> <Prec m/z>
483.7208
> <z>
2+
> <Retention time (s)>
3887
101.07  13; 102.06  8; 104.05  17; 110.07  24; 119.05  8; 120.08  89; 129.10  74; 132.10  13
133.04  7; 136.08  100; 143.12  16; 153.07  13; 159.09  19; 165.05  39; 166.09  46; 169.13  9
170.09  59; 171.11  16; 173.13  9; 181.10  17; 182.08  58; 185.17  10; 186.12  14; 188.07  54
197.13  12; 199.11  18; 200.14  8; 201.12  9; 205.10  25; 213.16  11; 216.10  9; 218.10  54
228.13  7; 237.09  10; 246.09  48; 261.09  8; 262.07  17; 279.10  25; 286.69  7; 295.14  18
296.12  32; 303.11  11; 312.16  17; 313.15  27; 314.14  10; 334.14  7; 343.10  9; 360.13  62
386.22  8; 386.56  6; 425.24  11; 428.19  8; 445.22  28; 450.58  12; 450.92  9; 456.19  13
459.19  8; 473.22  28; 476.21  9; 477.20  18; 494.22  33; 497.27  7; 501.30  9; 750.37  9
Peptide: NMGGIPTNY (0.99)
Elemental formula: C41H63N11O14S
Theoretical neutral mass: 965.4277 Da
Precursor error: -0.6 ppm
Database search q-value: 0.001
Organism: Homo sapiens
Precursor neutral mass: 965.427 Da
Peak identities:
mz,ion
182.08,y1 +Y
296.12,y2 +N
494.22,y4 +PT
246.09,b2 +NM
303.11,b3 +G
360.13,b4 +G
473.22,b5 +I
279.10,y2-NH3
476.21,y4-H2O
477.20,y4-NH3
343.10,b4-NH3
456.19,b5-NH3
218.10,a2
445.22,a5
228.13,internal GGI
295.14,internal PTN-H2O
313.15,internal PTN
104.05,M immonium
136.08,Y immonium

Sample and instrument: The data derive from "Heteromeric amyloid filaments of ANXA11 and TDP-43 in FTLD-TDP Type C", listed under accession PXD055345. Sample organism: Homo sapiens. Conditions of this sample: material: prefrontal cortex, sarkosyl-insoluble filament extract; clinical group: FTLD-TDP type C; extract: sarkosyl-insoluble, chymotrypsin digest; fraction: 2. The peptides result from digestion with chymotrypsin. MS instrument: Q Exactive Plus | fragmentation: HCD.